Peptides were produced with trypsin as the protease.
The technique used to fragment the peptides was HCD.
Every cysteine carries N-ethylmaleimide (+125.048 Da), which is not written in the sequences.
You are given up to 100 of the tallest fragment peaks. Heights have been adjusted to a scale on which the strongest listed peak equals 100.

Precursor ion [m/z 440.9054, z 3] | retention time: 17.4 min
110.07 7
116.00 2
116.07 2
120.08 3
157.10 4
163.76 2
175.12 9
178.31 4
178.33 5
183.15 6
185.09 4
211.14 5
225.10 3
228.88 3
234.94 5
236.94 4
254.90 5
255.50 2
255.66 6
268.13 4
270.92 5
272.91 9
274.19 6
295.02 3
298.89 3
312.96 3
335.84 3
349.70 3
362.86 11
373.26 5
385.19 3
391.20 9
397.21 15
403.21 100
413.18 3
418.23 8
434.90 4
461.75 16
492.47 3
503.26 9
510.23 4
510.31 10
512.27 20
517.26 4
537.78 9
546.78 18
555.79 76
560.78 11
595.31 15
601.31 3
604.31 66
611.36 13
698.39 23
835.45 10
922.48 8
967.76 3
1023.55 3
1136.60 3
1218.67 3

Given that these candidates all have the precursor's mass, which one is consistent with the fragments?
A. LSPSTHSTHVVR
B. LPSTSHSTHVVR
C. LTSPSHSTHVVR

B, namely LPSTSHSTHVVR.

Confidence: 99%
Interpreted peaks: imm(H) 110.07 | internal PS-28 157.10 | y1 175.12 | a2 183.15 | internal PS 185.09 | b2 211.14 | internal SH 225.10 | y4^2 255.66 | y2 274.19 | y6^2 349.70 | y3 373.26 | y11^3 403.21 | internal STSH 413.18 | y7^2 418.23 | precursor-18^3 434.90 | y8^2 461.75 | y9-18^2 503.26 | internal PSTSH 510.23 | y4 510.31 | y9^2 512.27 | y10-18^2 546.78 | y10^2 555.79 | y11-18^2 595.31 | y11^2 604.31 | y5 611.36 | y6 698.39 | y7 835.45 | y8 922.48